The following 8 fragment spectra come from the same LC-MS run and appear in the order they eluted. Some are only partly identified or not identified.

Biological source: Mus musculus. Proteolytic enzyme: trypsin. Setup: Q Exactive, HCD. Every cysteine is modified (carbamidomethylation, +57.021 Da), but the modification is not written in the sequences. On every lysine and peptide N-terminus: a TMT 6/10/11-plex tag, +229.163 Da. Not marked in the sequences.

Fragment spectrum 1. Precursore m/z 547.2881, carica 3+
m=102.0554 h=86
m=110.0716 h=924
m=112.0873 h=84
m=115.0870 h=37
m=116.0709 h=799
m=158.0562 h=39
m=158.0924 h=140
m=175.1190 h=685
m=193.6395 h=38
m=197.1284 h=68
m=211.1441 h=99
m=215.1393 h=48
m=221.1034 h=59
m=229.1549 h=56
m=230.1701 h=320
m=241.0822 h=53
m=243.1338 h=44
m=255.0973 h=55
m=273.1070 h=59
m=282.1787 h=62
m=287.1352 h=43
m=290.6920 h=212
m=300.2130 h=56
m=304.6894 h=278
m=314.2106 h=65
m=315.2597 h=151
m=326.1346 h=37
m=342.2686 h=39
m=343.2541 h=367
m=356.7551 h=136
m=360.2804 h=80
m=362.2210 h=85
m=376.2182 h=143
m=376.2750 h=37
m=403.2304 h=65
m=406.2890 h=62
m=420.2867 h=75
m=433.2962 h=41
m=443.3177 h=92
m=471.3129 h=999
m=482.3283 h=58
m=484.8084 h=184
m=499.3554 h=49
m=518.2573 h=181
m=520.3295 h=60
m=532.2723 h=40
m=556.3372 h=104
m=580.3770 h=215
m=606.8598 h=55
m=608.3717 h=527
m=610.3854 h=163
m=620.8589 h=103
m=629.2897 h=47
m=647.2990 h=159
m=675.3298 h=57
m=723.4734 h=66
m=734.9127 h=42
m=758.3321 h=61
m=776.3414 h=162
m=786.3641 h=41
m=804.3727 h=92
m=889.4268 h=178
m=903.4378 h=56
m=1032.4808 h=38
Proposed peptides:
- IQHE[Methyl]LEEAE[Methyl]ER [40%]
- LQHE[Methyl]LEEAE[Methyl]ER [40%]
- something unlisted [20%]
The sequence fits with Ile and with Leu.
Interpreted peaks (first sequence):
- 102.0554: immonium E
- 110.0716: immonium H
- 112.0873: immonium R-NH3
- 158.0924: y1-NH3
- 175.1190: y1
- 215.1393: int. LE-CO
- 230.1701: whole tag
- 243.1338: int. LE
- 255.0973: int. E[Methyl]E-H2O
- 273.1070: int. E[Methyl]E
- 287.1352: y2-NH3
- 304.6894: b3^2+
- 315.2597: a1
- 343.2541: b1
- 376.2182: b4^2+
- 443.3177: a2
- 471.3129: b2
- 518.2573: y4
- 580.3770: a3
- 608.3717: b3
- 629.2897: y5-H2O
- 647.2990: y5
- 758.3321: y6-H2O
- 776.3414: y6
- 889.4268: y7
- 1032.4808: y8

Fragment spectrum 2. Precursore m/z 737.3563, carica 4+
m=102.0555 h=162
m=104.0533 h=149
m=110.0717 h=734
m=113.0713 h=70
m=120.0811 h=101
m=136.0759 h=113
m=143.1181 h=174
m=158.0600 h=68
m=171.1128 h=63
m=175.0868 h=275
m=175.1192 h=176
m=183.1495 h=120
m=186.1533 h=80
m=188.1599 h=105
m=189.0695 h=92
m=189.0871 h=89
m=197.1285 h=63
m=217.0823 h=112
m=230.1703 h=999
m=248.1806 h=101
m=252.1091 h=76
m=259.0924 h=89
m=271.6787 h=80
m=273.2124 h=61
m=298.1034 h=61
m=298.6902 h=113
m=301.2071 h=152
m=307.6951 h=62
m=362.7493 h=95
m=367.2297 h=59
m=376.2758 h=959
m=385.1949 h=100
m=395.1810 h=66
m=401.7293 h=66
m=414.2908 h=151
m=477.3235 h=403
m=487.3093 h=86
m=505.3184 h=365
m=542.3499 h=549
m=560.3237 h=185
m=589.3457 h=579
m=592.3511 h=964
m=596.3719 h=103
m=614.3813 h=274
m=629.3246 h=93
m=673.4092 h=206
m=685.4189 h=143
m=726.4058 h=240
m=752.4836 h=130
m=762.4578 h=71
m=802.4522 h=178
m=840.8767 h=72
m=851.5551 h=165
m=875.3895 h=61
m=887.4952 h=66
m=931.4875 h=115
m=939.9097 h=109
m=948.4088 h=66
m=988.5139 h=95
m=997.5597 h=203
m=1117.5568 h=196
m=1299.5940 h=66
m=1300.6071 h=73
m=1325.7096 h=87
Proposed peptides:
- HFDCAYLYHNESEVGMGISEK via the M+2 peak [80%]
- HFDCAYLYHN[Deamidated]ESEVGMGISEK via the M+1 peak [10%]
Either deamidation, or the instrument picked a heavier isotope.
Interpreted peaks (first sequence):
- 102.0555: immonium E
- 104.0533: immonium M
- 110.0717: immonium H
- 120.0811: immonium F
- 136.0759: immonium Y
- 230.1703: whole tag
- 367.2297: b1
- 376.2758: y1
- 395.1810: b4^2+
- 487.3093: y2-H2O
- 505.3184: y2
- 592.3511: y3
- 629.3246: b3
- 762.4578: y5
- 939.9097: b13-NH3^2+
- 948.4088: b13^2+
- 1299.5940: b8
- 1300.6071: b8 isotope

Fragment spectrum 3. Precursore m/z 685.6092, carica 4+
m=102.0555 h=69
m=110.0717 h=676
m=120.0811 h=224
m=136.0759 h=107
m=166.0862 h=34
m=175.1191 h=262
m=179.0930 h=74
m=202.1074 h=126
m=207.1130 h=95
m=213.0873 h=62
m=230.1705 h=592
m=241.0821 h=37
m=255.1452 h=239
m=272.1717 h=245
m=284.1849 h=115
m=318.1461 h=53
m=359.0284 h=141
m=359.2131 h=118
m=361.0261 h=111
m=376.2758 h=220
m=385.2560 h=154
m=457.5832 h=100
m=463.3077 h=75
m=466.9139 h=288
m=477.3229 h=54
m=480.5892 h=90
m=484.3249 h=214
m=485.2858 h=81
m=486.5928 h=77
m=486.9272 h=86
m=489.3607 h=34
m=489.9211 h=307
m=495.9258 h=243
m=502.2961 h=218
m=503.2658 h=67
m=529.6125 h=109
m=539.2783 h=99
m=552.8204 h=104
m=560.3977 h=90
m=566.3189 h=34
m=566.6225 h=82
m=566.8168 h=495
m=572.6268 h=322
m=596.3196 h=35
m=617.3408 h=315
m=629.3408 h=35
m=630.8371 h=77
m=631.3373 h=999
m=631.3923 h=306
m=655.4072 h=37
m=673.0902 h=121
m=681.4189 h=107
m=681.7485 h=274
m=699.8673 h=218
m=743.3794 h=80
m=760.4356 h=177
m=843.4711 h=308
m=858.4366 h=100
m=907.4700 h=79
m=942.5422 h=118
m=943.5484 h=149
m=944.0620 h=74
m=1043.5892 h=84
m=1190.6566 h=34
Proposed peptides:
- ESGE[Methyl]KEEHSFTVM[Oxidation]EFVLPR [75%]
- ESGEKE[Methyl]EHSFTVM[Oxidation]EFVLPR [10%]
- something unlisted [15%]
The fragments leave the site open.
Interpreted peaks (first sequence):
- 102.0555: immonium E
- 110.0717: immonium H
- 120.0811: immonium F
- 175.1191: y1
- 230.1705: whole tag
- 255.1452: y2-NH3
- 272.1717: y2
- 359.2131: b1
- 385.2560: y3
- 466.9139: b8^3+
- 484.3249: y4
- 495.9258: b9^3+
- 502.2961: b5^2+
- 503.2658: b3
- 566.8168: b6^2+
- 631.3373: b7^2+
- 631.3923: y5
- 699.8673: b8^2+
- 743.3794: b9^2+
- 760.4356: y6
- 843.4711: y7-CH4SO
- 858.4366: b11-H2O^2+
- 907.4700: y7
- 942.5422: y8-CH4SO
- 1043.5892: y9-CH4SO
- 1190.6566: y10-CH4SO

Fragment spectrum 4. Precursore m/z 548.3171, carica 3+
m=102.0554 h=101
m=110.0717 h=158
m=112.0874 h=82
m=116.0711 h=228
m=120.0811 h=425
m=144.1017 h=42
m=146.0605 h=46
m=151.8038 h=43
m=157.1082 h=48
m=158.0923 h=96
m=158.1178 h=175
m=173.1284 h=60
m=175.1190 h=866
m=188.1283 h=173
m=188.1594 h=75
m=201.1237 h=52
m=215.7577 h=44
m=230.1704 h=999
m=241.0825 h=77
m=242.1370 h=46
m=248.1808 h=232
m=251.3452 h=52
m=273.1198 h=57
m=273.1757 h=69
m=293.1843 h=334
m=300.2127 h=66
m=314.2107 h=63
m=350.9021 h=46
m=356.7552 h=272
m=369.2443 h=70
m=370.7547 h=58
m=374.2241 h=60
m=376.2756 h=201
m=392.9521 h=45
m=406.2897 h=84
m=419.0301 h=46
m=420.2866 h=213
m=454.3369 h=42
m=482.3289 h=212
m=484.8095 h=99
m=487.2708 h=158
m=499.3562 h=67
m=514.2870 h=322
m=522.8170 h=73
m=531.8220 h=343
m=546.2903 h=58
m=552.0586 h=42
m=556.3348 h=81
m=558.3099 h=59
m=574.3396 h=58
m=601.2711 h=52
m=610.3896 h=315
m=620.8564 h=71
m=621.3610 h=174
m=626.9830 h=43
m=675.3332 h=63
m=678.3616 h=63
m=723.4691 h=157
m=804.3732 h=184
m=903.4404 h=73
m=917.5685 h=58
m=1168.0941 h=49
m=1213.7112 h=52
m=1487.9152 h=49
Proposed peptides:
- RIQLVEEE[Methyl]LDR [60%]
- RIQLVEE[Methyl]ELDR [30%]
The fragments leave the site open.
Interpreted peaks (first sequence):
- 102.0554: immonium E
- 112.0874: immonium R-NH3
- 157.1082: y1-H2O
- 158.0923: y1-NH3
- 175.1190: y1
- 230.1704: whole tag
- 273.1198: y2-NH3
- 314.2107: b3^2+
- 370.7547: b4^2+
- 420.2866: b5^2+
- 482.3289: b2-NH3
- 484.8095: b6^2+
- 499.3562: b2
- 546.2903: y4
- 610.3896: b3-NH3
- 620.8564: b8^2+
- 675.3332: y5
- 723.4691: b4-NH3
- 804.3732: y6
- 903.4404: y7

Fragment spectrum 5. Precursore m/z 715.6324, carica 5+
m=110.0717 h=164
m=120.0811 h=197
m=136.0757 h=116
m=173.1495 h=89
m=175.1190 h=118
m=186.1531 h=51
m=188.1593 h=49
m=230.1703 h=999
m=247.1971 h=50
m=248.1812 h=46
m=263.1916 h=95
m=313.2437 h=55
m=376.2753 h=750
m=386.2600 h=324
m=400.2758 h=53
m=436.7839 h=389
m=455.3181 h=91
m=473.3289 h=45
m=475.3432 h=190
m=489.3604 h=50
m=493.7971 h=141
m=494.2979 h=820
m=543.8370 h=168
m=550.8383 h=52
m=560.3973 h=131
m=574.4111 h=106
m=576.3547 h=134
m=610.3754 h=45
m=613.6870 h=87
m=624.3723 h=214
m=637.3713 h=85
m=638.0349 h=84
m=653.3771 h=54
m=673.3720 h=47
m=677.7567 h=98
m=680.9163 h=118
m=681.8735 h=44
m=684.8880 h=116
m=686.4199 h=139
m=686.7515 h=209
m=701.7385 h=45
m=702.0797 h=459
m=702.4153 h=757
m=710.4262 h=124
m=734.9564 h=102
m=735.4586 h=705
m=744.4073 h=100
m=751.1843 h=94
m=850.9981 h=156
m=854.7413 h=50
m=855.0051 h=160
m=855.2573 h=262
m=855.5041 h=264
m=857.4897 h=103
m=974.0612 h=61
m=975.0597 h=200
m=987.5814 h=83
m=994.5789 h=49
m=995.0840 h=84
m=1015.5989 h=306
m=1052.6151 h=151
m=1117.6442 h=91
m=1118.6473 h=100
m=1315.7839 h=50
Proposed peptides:
- GLKDDLFLAAKEDPKPSQEVVK via the M+1 peak [99%]
Modified residues: only the fixed ones | Calculated monoisotopic mass: 3572.1204 Da
Interpreted peaks:
- 120.0811: immonium F
- 230.1703: whole tag
- 376.2753: y1
- 400.2758: b2
- 436.7839: b4^2+
- 455.3181: int. PK
- 475.3432: y2
- 494.2979: b5^2+
- 550.8383: b6^2+
- 574.4111: y3
- 624.3723: b7^2+
- 673.3720: int. AKED
- 680.9163: b8^2+
- 702.0797: b13^3+
- 702.4153: b13^3+ isotope
- 735.4586: y9^2+
- 857.4897: y11^2+
- 987.5814: b5
- 1015.5989: y7
- 1052.6151: b13^2+

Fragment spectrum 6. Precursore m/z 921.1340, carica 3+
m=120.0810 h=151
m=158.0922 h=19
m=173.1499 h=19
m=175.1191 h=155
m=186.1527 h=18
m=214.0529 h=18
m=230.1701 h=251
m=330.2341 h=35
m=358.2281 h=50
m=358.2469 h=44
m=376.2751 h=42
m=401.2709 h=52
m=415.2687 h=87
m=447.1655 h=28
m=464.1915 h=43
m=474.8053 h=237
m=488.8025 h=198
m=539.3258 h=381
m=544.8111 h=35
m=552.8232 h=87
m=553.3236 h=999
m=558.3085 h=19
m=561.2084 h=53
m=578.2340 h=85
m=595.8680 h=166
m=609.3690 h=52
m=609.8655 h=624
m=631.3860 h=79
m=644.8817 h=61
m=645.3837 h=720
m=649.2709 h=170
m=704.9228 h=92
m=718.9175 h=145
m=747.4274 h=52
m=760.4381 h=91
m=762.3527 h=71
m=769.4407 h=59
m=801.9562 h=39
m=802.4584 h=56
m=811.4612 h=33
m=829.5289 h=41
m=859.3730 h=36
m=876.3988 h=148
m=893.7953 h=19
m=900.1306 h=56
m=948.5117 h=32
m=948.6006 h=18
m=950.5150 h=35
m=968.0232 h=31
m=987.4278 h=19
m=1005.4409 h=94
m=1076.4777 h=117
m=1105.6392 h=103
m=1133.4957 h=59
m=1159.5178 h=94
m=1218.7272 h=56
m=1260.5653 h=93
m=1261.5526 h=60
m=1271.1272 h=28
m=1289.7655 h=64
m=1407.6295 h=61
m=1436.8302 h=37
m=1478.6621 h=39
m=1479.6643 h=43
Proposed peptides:
- QKNFELAFTM[Oxidation]AENLANCER via the M+1 peak [99%]
Modified residues: oxidation on M10 | Calculated monoisotopic mass: 2759.3777 Da
Interpreted peaks:
- 120.0810: immonium F
- 158.0922: y1-NH3
- 175.1191: y1
- 230.1701: whole tag
- 330.2341: a1
- 358.2281: b1
- 358.2469: b2^2+
- 415.2687: b3^2+
- 447.1655: y3-NH3
- 464.1915: y3
- 488.8025: b4^2+
- 544.8111: b5-NH3^2+
- 553.3236: b5^2+
- 561.2084: y4-NH3
- 578.2340: y4
- 609.8655: b6^2+
- 645.3837: b7^2+
- 649.2709: y5
- 718.9175: b8^2+
- 760.4381: b9-H2O^2+
- 762.3527: y6
- 769.4407: b9^2+
- 829.5289: b3
- 859.3730: y7-NH3
- 876.3988: y7
- 987.4278: y8-H2O
- 1005.4409: y8
- 1076.4777: y9
- 1105.6392: b5
- 1159.5178: y10-CH4SO
- 1218.7272: b6
- 1260.5653: y11-CH4SO
- 1289.7655: b7
- 1407.6295: y12-CH4SO
- 1436.8302: b8
- 1478.6621: y13-CH4SO
- 1479.6643: y13-CH4SO isotope

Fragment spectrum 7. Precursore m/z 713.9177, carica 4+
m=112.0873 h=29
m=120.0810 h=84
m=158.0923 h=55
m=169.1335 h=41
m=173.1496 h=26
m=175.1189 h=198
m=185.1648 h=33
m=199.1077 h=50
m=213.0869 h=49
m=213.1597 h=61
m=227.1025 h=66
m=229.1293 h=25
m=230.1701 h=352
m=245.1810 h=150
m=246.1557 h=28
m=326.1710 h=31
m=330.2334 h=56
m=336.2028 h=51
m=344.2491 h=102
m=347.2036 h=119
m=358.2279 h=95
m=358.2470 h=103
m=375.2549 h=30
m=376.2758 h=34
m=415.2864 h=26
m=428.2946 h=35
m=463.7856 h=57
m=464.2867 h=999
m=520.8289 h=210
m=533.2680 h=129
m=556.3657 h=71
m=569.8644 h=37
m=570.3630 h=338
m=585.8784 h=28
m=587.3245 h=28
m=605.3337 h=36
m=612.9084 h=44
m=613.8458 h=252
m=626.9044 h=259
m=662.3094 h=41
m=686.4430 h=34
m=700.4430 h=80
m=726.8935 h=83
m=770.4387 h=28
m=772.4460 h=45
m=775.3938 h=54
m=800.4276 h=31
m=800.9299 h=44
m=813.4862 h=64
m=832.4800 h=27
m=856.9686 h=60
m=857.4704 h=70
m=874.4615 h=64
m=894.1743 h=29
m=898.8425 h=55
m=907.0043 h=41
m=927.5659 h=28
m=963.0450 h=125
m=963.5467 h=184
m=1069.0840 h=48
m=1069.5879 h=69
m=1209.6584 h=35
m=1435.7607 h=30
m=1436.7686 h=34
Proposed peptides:
- QKPDIVLFPEPVRVLEGETAR via the M+1 peak [99%]
Modified residues: only the fixed ones | Calculated monoisotopic mass: 2850.6373 Da
Interpreted peaks:
- 112.0873: immonium R-NH3
- 120.0810: immonium F
- 158.0923: y1-NH3
- 175.1189: y1
- 185.1648: int. IV-CO
- 199.1077: int. PE-CO
- 213.0869: int. PD
- 213.1597: int. IV
- 227.1025: int. PE
- 229.1293: y2-NH3
- 230.1701: whole tag
- 246.1557: y2
- 326.1710: int. PDI
- 330.2334: a1
- 347.2036: y3
- 358.2279: b1
- 358.2470: b2^2+
- 464.2867: b4^2+
- 520.8289: b5^2+
- 533.2680: y5
- 570.3630: b6^2+
- 605.3337: y11-NH3^2+
- 613.8458: y11^2+
- 626.9044: b7^2+
- 662.3094: y6
- 700.4430: b8^2+
- 726.8935: y13^2+
- 775.3938: y7
- 800.4276: y14^2+
- 800.9299: y14^2+ isotope
- 813.4862: b10^2+
- 856.9686: y15^2+
- 857.4704: y15^2+ isotope
- 874.4615: y8
- 927.5659: b4
- 963.0450: y17^2+
- 963.5467: y17^2+ isotope
- 1069.0840: y19^2+
- 1069.5879: y19^2+ isotope
- 1209.6584: y11-NH3
- 1435.7607: y13-NH3
- 1436.7686: y13-NH3 isotope

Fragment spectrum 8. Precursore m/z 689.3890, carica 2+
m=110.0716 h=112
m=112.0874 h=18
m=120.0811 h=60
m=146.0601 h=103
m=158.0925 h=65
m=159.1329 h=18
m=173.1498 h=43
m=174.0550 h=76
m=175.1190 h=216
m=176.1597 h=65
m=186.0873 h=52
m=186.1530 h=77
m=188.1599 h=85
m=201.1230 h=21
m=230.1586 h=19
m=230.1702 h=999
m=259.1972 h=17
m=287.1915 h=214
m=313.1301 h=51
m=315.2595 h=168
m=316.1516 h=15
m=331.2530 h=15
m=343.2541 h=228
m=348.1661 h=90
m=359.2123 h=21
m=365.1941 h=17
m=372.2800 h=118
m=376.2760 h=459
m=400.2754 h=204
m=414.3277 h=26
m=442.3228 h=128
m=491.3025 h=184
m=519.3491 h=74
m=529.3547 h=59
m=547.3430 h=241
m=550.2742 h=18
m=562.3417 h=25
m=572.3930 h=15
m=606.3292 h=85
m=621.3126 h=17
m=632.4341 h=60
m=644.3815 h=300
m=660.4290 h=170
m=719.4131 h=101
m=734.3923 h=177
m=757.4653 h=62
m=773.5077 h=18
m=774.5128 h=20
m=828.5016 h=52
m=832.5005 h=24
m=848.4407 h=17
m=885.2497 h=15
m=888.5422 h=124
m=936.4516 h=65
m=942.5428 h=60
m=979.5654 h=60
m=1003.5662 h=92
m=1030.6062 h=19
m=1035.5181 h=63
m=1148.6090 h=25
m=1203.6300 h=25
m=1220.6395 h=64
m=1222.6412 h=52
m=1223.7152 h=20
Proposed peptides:
- LVSDIANAW[Trp->Kynurenin]R [90%]
Modified residues: oxidation to kynurenine on W9 | Calculated monoisotopic mass: 1376.7615 Da | Precursor mass error: +1.4 ppm
Interpreted peaks:
- 112.0874: immonium R-NH3
- 158.0925: y1-NH3
- 175.1190: y1
- 230.1702: whole tag
- 315.2595: a1
- 316.1516: int. SDI
- 343.2541: b1
- 348.1661: y2-NH3
- 365.1941: y2
- 414.3277: a2
- 442.3228: b2
- 529.3547: b3
- 550.2742: y4
- 621.3126: y5
- 644.3815: b4
- 734.3923: y6
- 757.4653: b5
- 828.5016: b6
- 936.4516: y8
- 942.5428: b7
- 1035.5181: y9